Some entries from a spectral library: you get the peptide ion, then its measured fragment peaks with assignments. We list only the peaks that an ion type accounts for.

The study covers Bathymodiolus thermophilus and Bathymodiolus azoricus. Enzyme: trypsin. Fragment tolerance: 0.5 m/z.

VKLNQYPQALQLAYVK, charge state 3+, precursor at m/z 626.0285
409.3 65.4% y3
480.3 31.4% y4
486.3 17.7% b8++
521.8 41.8% b9++
566.1 88.7% y10++
578.5 70.4% b10++
583.4 21.1% b5
593.3 45.3% y5 or y15+++
647.6 79.2% y11++
699.0 35.4% b12++
721.4 98.0% y6
722.3 15.0% y6 isotope
734.5 100.0% b13++
746.5 66.2% b6
825.0 34.5% y14++
834.5 27.5% y7
865.5 54.5% b15++
905.6 36.1% y8
1042.6 20.0% b9
Chance of being right: 99%

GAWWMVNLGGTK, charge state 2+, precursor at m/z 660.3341
305.3 12.0% y3
315.2 5.8% b3
362.4 15.3% y4
473.3 5.4% a4
475.4 11.5% y5
501.2 14.5% b4
589.4 37.8% y6
590.6 5.6% y6 isotope
596.6 30.5% y10++
632.2 29.6% b5
633.4 13.8% b5 isotope
651.3 100.0% p-H2O++
688.4 43.7% y7
689.5 7.8% y7 isotope
731.2 35.1% b6
732.2 13.1% b6 isotope
801.5 5.6% y8-H2O
819.4 34.9% y8
820.5 9.8% y8 isotope
845.5 8.8% b7
941.3 9.9% b8-NH3
958.4 9.4% b8
998.4 13.3% b9-NH3
999.4 5.7% b9-NH3 isotope
1005.6 26.2% y9
1015.3 14.5% b9
1016.5 6.2% b9 isotope
Chance of being right: 99%

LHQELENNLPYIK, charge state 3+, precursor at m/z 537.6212
375.8 14.5% b6++
423.9 7.7% b7-H2O++
431.5 16.8% y7++
432.8 9.6% b7++
490.1 39.7% b8++
495.9 9.7% y8++
520.3 100.0% y4
521.2 14.6% y4 isotope
546.4 8.3% b9++
621.5 11.6% b5
633.4 23.2% y5
676.6 9.1% b11++
732.9 32.4% b12++
747.5 12.1% y6
748.4 7.2% y6 isotope
749.7 10.3% y12++
750.4 12.3% b6
861.5 10.2% y7
Chance of being right: 99%

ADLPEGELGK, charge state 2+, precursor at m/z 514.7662
204.3 2.6% y2
300.2 8.8% b3
365.4 14.0% y7++
421.8 33.2% y8++
503.4 5.1% y5
505.7 79.9% p-H2O++
632.5 3.6% y6
712.3 2.4% b7
729.4 100.0% y7
730.4 3.6% y7 isotope
807.3 2.2% b8-H2O
842.5 12.3% y8
843.6 1.5% y8 isotope
Chance of being right: 99%